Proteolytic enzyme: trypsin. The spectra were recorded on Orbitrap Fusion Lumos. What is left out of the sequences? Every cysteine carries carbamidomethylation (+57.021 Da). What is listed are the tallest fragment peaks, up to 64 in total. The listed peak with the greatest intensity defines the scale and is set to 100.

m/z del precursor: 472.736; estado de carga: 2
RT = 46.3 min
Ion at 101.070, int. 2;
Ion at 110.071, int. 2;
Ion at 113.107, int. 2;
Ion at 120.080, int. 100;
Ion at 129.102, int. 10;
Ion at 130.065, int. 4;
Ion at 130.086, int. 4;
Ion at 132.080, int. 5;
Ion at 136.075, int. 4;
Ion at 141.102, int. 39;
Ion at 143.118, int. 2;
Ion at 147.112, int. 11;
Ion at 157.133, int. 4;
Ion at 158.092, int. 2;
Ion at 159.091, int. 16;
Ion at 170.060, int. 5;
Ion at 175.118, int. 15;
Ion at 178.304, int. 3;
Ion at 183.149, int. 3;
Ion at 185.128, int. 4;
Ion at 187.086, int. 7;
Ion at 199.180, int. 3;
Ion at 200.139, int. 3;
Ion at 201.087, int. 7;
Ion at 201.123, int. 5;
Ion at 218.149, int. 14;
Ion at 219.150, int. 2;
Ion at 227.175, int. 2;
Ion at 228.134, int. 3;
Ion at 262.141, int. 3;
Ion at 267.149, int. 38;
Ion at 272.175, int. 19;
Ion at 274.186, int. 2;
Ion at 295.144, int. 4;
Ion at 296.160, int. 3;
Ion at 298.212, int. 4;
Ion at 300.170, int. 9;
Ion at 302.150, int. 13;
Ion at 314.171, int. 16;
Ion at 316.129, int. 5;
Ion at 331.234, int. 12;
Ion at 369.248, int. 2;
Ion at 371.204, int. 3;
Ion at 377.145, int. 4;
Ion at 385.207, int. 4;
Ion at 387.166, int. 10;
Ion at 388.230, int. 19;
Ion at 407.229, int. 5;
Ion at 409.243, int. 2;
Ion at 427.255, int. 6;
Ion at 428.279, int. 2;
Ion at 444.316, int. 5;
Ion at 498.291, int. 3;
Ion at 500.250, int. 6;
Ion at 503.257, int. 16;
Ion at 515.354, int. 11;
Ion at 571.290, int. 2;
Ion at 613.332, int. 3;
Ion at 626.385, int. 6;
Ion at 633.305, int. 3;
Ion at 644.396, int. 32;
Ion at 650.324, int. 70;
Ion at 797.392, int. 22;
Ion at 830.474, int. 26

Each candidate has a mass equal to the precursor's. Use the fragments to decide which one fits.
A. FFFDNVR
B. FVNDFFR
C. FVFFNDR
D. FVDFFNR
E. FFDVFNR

The answer is A, FFFDNVR.

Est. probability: 99%
Labelled peaks:
120.080,F immonium
158.092,y1-NH3
175.118,y1
267.149,a2
274.186,y2
295.144,b2
371.204,y3-NH3
377.145,FDN internal
388.230,y3
503.257,y4
650.324,y5
797.392,y6